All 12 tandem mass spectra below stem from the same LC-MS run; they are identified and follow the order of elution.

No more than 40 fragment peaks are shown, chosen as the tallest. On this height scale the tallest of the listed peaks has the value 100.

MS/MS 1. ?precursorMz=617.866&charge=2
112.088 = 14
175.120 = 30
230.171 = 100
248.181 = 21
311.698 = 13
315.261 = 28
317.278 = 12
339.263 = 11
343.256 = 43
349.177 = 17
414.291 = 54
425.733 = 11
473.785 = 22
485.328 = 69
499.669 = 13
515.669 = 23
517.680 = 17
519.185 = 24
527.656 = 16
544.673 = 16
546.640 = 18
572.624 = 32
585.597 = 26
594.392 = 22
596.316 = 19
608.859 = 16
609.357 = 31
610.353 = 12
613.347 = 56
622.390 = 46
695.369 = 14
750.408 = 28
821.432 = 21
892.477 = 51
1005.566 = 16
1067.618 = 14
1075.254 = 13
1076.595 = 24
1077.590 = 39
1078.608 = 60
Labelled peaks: y1 = 175.120, y5 = 613.347, y6 = 750.408, y7 = 821.432, y8 = 892.477, b1 = 343.256, b2 = 414.291, b3 = 485.328, b4 = 622.390, b4^2 = 311.698, b7^2 = 473.785, y5-NH3 = 596.316, a1 = 315.261, a4 = 594.392, prec-H2O^2 = 608.859, prec-NH3^2 = 609.357, imm(R-NH3) = 112.088, cleaved tag = 230.171
Candidate peptides:
1. (+229.16)-LAAHPLNNR [0.99]

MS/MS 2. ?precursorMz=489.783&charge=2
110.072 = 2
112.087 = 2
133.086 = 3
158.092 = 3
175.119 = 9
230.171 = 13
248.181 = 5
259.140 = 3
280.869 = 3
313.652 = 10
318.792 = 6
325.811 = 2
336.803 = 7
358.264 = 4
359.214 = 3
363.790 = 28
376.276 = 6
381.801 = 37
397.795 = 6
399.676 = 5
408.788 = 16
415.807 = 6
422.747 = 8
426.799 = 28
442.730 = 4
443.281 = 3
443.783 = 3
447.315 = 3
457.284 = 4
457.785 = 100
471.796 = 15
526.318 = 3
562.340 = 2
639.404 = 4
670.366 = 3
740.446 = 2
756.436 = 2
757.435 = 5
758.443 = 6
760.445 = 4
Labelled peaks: y1 = 175.119, b3 = 443.281, y1-NH3 = 158.092, y2-NH3 = 259.140, b4-CH4SO = 526.318, b5-CH4SO = 639.404, b6-CH4SO = 740.446, a2 = 358.264, prec-CH4SO^2 = 457.785, imm(R-NH3) = 112.087, cleaved tag = 230.171
Candidate peptides:
1. (+229.16)-GVGM(+15.99)LTR [0.90]

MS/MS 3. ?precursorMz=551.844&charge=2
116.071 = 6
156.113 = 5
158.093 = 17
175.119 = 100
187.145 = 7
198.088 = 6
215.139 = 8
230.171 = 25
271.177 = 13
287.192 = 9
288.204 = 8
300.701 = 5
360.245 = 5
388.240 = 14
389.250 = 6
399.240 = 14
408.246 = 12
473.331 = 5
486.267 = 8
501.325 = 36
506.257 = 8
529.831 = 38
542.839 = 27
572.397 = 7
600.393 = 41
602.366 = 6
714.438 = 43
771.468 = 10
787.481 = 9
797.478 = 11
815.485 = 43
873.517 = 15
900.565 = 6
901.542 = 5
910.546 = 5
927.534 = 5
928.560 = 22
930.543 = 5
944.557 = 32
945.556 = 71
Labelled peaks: y1 = 175.119, y2 = 288.204, y3 = 389.250, y5 = 602.366, b1 = 287.192, b2 = 388.240, b3 = 501.325, b4 = 600.393, b5 = 714.438, b6 = 815.485, b7 = 928.560, y1-NH3 = 158.093, y2-NH3 = 271.177, y4-NH3 = 486.267, b6-H2O = 797.478, a2 = 360.245, a3 = 473.331, a4 = 572.397, prec-H2O^2 = 542.839, internal TL-CO = 187.145, internal TL = 215.139, cleaved tag = 230.171
Candidate peptides:
1. (+229.16)-GTLVNTLR [0.99]

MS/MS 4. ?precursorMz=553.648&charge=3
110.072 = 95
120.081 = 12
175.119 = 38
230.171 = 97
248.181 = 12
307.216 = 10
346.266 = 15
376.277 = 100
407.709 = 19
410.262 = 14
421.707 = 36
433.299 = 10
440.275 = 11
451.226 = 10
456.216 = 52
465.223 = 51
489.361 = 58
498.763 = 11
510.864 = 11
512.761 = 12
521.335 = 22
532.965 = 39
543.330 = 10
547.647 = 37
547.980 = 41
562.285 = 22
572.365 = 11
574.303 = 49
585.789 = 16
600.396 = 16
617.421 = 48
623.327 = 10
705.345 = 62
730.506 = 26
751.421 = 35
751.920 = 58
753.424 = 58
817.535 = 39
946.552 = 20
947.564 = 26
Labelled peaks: y1 = 376.277, y2 = 489.361, y3 = 617.421, y4 = 730.506, y5 = 817.535, y7^2 = 543.330, b3 = 574.303, b4 = 705.345, b5^2 = 421.707, b6^2 = 465.223, b8^2 = 585.789, y3-NH3 = 600.396, b6-H2O^2 = 456.216, b7-H2O^2 = 512.761, prec-H2O^3 = 547.647, prec-NH3^3 = 547.980, imm(H) = 110.072, cleaved tag = 230.171
Candidate peptides:
1. (+229.16)-SQEMHSLQLK(+229.16) [0.99]

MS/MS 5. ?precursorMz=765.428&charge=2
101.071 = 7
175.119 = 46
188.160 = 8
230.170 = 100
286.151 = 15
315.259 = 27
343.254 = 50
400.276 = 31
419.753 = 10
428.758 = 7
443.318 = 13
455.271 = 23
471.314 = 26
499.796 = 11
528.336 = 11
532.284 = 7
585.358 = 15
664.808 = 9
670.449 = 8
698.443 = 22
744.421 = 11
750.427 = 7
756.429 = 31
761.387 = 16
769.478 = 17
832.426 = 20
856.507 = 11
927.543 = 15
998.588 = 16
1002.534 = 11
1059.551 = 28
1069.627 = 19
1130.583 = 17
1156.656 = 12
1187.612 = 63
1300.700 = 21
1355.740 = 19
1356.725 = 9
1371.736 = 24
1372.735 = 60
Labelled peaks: y1 = 175.119, y5 = 532.284, y8 = 761.387, y9 = 832.426, y11 = 1002.534, y12 = 1059.551, y13 = 1130.583, y14 = 1187.612, b1 = 343.254, b2 = 400.276, b3 = 471.314, b4 = 528.336, b5 = 585.358, b6 = 698.443, b7 = 769.478, b8 = 856.507, b9 = 927.543, b10 = 998.588, b11 = 1069.627, b12 = 1156.656, b14 = 1355.740, y2-NH3 = 286.151, a1 = 315.259, a3 = 443.318, a6 = 670.449, prec-H2O^2 = 756.429, imm(Q) = 101.071, cleaved tag = 230.170
Candidate peptides:
1. (+229.16)-LGAGGLASAAASAQR [0.99]

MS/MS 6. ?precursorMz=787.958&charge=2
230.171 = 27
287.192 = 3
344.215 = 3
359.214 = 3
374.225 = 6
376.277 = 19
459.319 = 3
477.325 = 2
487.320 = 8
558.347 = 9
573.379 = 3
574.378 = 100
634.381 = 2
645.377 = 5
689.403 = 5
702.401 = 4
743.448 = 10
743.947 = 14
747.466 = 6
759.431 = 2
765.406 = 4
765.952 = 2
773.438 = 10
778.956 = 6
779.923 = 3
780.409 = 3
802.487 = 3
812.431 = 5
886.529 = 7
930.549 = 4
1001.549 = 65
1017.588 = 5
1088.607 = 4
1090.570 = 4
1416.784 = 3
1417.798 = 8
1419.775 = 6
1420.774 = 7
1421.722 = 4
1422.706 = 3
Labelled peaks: y1 = 376.277, y2 = 477.325, y3 = 574.378, y4 = 689.403, y5 = 802.487, y7 = 930.549, y8 = 1017.588, y9 = 1088.607, b1 = 287.192, b2 = 374.225, b4 = 558.347, b5 = 645.377, b6 = 702.401, b7 = 773.438, b8 = 886.529, b9 = 1001.549, a3 = 459.319, prec-H2O^2 = 778.956, cleaved tag = 230.171
Candidate peptides:
1. (+229.16)-GSLASGALDPTK(+229.16) [0.99]

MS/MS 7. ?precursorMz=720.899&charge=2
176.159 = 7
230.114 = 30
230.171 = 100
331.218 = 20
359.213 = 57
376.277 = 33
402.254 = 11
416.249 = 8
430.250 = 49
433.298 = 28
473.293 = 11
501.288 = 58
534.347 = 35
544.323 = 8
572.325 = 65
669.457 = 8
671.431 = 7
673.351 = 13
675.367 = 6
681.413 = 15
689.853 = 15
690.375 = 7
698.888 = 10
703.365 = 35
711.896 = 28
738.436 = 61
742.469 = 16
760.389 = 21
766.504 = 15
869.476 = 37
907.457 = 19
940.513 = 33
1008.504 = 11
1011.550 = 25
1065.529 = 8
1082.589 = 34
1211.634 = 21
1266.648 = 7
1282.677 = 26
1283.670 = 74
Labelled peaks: y1 = 376.277, y2 = 433.298, y3 = 534.347, y4 = 681.413, y5 = 738.436, y6 = 869.476, y7 = 940.513, y8 = 1011.550, y9 = 1082.589, b1 = 359.213, b2 = 430.250, b3 = 501.288, b4 = 572.325, b5 = 703.365, b6 = 760.389, b7 = 907.457, b8 = 1008.504, b9 = 1065.529, a1 = 331.218, a2 = 402.254, a3 = 473.293, a5 = 675.367, prec-H2O^2 = 711.896, cleaved tag = 230.171
Candidate peptides:
1. (+229.16)-EAAAMGFTGK(+229.16) [0.99]

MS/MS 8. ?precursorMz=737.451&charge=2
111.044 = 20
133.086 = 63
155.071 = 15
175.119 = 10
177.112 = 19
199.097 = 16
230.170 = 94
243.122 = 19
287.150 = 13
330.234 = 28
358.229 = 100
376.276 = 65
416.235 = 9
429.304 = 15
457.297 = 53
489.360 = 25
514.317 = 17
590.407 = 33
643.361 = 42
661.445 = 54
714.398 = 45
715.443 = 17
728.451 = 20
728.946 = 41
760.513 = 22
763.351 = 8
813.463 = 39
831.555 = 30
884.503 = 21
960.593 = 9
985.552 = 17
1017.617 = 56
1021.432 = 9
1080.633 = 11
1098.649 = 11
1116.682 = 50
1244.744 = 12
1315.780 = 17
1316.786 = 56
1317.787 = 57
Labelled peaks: y1 = 376.276, y2 = 489.360, y3 = 590.407, y4 = 661.445, y5 = 760.513, y6 = 831.555, y7 = 960.593, y8 = 1017.617, y9 = 1116.682, b1 = 358.229, b2 = 457.297, b3 = 514.317, b4 = 643.361, b5 = 714.398, b6 = 813.463, b7 = 884.503, b8 = 985.552, b9-H2O = 1080.633, a1 = 330.234, a2 = 429.304, prec-H2O^2 = 728.451, prec-NH3^2 = 728.946, cleaved tag = 230.170
Candidate peptides:
1. (+229.16)-QVGEAVATLK(+229.16) [0.99]

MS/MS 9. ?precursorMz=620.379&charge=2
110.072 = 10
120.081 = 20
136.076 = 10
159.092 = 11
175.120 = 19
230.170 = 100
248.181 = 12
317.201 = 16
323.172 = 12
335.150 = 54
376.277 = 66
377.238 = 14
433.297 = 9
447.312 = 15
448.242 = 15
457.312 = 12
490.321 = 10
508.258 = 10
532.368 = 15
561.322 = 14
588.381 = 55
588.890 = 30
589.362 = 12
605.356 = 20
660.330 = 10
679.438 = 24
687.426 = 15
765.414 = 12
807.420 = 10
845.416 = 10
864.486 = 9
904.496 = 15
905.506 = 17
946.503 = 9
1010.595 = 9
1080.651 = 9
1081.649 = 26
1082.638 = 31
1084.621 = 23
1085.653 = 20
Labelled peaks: y1 = 376.277, y3 = 532.368, y4 = 679.438, b1 = 317.201, b2 = 448.242, b3 = 561.322, b5 = 765.414, b6 = 864.486, imm(F) = 120.081, cleaved tag = 230.170
Candidate peptides:
1. (+229.16)-SMIFGVK(+229.16) [0.99]

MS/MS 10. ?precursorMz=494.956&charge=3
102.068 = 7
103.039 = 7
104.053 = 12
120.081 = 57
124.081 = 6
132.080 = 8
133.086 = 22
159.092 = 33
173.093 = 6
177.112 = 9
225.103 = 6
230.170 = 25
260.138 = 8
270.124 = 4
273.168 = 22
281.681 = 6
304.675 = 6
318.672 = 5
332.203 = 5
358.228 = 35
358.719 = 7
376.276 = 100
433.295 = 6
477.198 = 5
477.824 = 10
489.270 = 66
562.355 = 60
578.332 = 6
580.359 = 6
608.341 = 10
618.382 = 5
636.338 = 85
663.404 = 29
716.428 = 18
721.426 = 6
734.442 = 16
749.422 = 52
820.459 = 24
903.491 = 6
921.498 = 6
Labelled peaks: y1 = 376.276, y2 = 562.355, y2^2 = 281.681, y3 = 663.404, y3^2 = 332.203, y4 = 734.442, b1 = 358.228, b2 = 489.270, b3 = 636.338, b4 = 749.422, b5 = 820.459, b6 = 921.498, y2-NH3^2 = 273.168, y4-H2O = 716.428, y4-H2O^2 = 358.719, b6-H2O = 903.491, a3 = 608.341, a4 = 721.426, internal AT = 173.093, imm(M) = 104.053, imm(F) = 120.081, imm(W) = 159.092, cleaved tag = 230.170
Candidate peptides:
1. (+229.16)-QMFLATWK(+229.16) [0.99]

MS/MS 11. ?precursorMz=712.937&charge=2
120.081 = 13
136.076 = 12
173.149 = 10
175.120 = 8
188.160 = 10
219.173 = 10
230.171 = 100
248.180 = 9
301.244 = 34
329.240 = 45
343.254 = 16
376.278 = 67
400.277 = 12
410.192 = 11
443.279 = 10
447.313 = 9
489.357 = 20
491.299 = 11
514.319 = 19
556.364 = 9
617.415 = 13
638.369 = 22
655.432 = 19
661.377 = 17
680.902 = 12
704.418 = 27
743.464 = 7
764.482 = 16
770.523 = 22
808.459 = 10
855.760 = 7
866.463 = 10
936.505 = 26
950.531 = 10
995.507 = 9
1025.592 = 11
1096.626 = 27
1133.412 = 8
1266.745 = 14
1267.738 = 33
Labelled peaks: y1 = 376.278, y2 = 489.357, y3 = 617.415, y4 = 764.482, y6 = 1025.592, y7 = 1096.626, b1 = 329.240, b2 = 400.277, b3 = 514.319, b4 = 661.377, b5 = 808.459, b6 = 936.505, a1 = 301.244, prec-NH3^2 = 704.418, imm(F) = 120.081, cleaved tag = 230.171
Candidate peptides:
1. (+229.16)-VANFFQIK(+229.16) [0.99]

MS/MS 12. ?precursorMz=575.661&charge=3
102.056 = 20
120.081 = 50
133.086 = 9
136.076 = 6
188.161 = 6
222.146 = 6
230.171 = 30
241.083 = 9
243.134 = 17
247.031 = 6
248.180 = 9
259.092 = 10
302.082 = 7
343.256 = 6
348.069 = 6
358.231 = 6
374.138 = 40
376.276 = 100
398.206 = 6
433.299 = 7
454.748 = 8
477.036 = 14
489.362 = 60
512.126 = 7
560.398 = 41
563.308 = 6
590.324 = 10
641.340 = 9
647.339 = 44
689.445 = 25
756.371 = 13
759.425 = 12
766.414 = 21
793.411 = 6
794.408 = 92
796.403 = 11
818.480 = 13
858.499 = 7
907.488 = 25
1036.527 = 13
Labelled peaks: y1 = 376.276, y2 = 489.362, y3 = 560.398, y4 = 689.445, y5 = 818.480, b1 = 358.231, b3 = 590.324, b4 = 647.339, b5 = 794.408, b6 = 907.488, b7 = 1036.527, a5 = 766.414, internal EE-H2O = 241.083, internal LE = 243.134, internal EE = 259.092, imm(E) = 102.056, imm(F) = 120.081, cleaved tag = 230.171
Candidate peptides:
1. (+229.16)-QTMGFLEEALK(+229.16) [0.99]

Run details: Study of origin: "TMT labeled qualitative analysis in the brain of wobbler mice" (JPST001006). Organism: Mus musculus. The sample: material: brain; tmt mix: wobbler and wild type; fraction: 12. Cleaved with trypsin. MS/MS acquired on Q Exactive.